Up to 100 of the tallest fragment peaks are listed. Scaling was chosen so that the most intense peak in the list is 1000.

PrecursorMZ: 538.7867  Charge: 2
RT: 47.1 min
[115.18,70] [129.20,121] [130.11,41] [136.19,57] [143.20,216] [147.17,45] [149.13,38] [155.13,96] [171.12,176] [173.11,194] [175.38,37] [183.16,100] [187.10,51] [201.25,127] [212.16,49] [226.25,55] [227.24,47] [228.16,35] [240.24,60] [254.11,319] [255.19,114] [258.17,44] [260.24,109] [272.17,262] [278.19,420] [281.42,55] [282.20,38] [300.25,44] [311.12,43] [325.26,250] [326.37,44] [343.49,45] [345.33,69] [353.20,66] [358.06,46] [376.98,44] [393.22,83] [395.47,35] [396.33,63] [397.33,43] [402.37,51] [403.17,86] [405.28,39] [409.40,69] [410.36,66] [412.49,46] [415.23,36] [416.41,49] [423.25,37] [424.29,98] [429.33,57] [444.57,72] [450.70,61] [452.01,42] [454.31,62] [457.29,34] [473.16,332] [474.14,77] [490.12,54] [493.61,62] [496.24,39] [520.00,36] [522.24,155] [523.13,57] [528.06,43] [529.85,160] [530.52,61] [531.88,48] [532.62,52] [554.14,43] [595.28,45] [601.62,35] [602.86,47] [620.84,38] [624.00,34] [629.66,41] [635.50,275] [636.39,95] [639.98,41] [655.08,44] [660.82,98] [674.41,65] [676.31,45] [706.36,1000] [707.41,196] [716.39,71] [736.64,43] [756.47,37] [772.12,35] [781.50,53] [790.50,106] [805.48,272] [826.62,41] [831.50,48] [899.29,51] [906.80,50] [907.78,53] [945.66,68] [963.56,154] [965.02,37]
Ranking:
- LGTVAIEDMK, probability 0.99
Mass error: +0.5 ppm | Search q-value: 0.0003 | Order not shown by the fragments: none
Assignments:
| m/z | ion |
|---|---|
| 129.20 | y1-H2O |
| 143.20 | a2 |
| 147.17 | y1 |
| 171.12 | b2 |
| 254.11 | b3-H2O |
| 260.24 | y2-H2O |
| 272.17 | b3 |
| 278.19 | y2 |
| 353.20 | b4-H2O |
| 393.22 | y3 |
| 403.17 | y7++ |
| 424.29 | b5-H2O |
| 522.24 | y4 |
| 523.13 | y4 isotope |
| 529.85 | precursor-H2O++ |
| 635.50 | y5 |
| 636.39 | y5 isotope |
| 706.36 | y6 |
| 707.41 | y6 isotope |
| 781.50 | b8-H2O |
| 805.48 | y7 |
| 963.56 | y9 |

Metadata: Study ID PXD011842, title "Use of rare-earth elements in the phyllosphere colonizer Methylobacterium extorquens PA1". The sample is from Methylorubrum extorquens PA1. Enzyme: trypsin. Acquired on Orbitrap Fusion with HCD. Low-resolution MS/MS; allow 0.5 m/z on fragment masses.